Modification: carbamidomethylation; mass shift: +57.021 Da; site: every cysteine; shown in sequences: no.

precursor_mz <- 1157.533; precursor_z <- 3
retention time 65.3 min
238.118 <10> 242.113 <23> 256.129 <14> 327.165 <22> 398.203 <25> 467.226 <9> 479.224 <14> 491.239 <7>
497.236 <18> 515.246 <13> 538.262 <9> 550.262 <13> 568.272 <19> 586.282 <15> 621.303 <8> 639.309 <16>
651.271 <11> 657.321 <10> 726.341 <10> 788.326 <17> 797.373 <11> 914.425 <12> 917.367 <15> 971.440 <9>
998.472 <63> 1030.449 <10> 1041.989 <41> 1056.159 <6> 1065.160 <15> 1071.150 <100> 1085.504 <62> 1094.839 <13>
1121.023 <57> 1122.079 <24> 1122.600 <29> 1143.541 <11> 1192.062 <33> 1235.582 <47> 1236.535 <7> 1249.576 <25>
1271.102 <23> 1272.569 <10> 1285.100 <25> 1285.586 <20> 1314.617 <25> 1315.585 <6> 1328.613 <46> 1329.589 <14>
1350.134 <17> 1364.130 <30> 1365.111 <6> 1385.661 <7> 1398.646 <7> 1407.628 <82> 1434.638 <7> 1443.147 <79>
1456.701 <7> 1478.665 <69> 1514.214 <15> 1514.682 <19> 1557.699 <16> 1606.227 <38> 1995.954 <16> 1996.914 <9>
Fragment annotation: 491.239 y4+; 651.271 y5+; 788.326 y6+; 917.367 y7+; 1030.449 y8+; 1143.541 y9+; 1272.569 y10+; 1385.661 y11+; 1456.701 y12+; 914.425 y17++; 1995.954 y19+; 998.472 y19++; 1041.989 y20++; 1085.504 y21++; 1121.023 y22++; 1192.062 y24++; 1249.576 y25++; 1285.100 y26++; 1328.613 y27++; 1364.130 y28++; 1407.628 y29++; 1443.147 y30++; 1478.665 y31++; 1514.214 y32++; 1557.699 y33++; 1606.227 y34++; 1094.839 y35+++; 515.246 b6+; 586.282 b7+; 657.321 b8+; 1398.646 y29-H2O++; 1434.638 y30-NH3++; 242.113 b3-H2O+; 497.236 b6-H2O+; 568.272 b7-H2O+; 639.309 b8-H2O+; 726.341 b9-H2O+; 797.373 b10-H2O+; 1996.914 b25-H2O+; 238.118 APS-H2O internal; 256.129 APS internal; 327.165 APSA internal; 398.203 PSAAA internal
Shortlist: {"STAPSAAASASAS(+27.99)AAASSPAGGGAEALELLEHCGVCR": 0.45, "STAPSAAASAS(+27.99)ASAAASSPAGGGAEALELLEHCGVCR": 0.40}
The doubt is over which residue is modified.
Protein match: Transcription intermediary factor 1-beta (TRIM28, Q13263)
Neutral mass: 3469.577 Da

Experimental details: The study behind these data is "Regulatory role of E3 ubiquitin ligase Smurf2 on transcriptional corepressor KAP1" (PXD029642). Species sampled: Homo sapiens. The sample: strain: HEK293T; material: cells; genotype: FLAG-KAP1 overexpression. Peptides were produced with trypsin as the protease. Precursors were fragmented using HCD; instrument: Q Exactive.